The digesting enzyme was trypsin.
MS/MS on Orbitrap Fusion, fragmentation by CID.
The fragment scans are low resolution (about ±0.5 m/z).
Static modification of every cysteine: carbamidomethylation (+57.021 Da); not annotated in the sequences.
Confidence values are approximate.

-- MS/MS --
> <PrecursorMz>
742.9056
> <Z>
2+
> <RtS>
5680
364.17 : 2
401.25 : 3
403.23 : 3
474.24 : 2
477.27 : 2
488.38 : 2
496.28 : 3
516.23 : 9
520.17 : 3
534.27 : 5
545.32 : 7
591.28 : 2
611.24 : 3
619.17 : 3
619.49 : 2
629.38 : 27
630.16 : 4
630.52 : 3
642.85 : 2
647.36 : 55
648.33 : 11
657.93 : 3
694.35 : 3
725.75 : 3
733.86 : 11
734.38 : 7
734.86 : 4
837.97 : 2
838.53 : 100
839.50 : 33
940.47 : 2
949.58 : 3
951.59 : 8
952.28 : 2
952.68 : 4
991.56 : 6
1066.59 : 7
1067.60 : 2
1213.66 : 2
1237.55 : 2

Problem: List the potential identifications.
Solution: GLTFDLPPVAANAAK
Estimated probability: 99%

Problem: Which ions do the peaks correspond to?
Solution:
b4-H2O	401.25
y4	403.23
y5	474.24
b5-H2O	516.23
b5	534.27
y6	545.32
a6	619.49
b6-H2O	629.38
b6	647.36
b6 iso1	648.33
y13^2	657.93
prec-H2O^2	733.86
y9	838.53
y9 iso1	839.50
b9	940.47
y10	951.59
y11	1066.59
y11 iso1	1067.60
y12	1213.66

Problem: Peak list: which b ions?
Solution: b5, b6 and b9.